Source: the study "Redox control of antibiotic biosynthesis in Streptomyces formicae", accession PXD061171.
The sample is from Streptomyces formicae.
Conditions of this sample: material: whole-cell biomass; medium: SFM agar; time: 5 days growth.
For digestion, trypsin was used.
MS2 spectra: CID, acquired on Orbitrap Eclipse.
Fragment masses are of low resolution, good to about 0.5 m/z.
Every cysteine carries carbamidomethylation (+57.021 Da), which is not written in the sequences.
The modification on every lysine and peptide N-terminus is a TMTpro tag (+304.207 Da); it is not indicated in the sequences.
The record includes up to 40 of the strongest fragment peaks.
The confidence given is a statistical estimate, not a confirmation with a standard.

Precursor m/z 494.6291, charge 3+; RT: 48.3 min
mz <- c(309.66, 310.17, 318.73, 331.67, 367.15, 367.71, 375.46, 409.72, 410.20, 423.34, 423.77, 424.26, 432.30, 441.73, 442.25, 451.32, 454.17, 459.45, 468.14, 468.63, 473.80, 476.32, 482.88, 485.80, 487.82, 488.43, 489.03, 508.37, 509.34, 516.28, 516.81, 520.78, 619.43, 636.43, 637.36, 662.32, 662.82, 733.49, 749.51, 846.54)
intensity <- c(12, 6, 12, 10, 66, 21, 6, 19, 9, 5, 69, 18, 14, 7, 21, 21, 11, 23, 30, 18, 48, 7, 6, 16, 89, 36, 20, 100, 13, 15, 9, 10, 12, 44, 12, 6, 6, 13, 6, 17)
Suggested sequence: HYGALQGK (confidence 99%)
Formula: C55[13C]14H110N14[15N]4O17
Monoisotopic mass: 1480.8647 Da
Mass error: +0.5 ppm
Intensity explained: 61%
Protein match: 2,3-bisphosphoglycerate-dependent phosphoglycerate mutase (gpmA, A0ABY3WYS1)
Location: 93-100
Protein's organism: Streptomyces formicae
Explained peaks:
| m/z | ion |
|---|---|
| 451.32 | y1 +K |
| 508.37 | y2 +G |
| 636.43 | y3 +Q |
| 318.73 | y3²⁺ |
| 749.51 | y4 +L |
| 375.46 | y4²⁺ |
| 520.78 | y7²⁺ +YGA |
| 442.25 | b1 +H |
| 662.32 | b3 +YG |
| 331.67 | b3²⁺ |
| 733.49 | b4 +A |
| 367.15 | b4²⁺ |
| 846.54 | b5 +L |
| 423.77 | b5²⁺ |
| 487.82 | b6²⁺ +Q |
| 516.28 | b7²⁺ +G |
| 619.43 | y3-NH3 |
| 509.34 | y2 13C |
| 637.36 | y3 13C |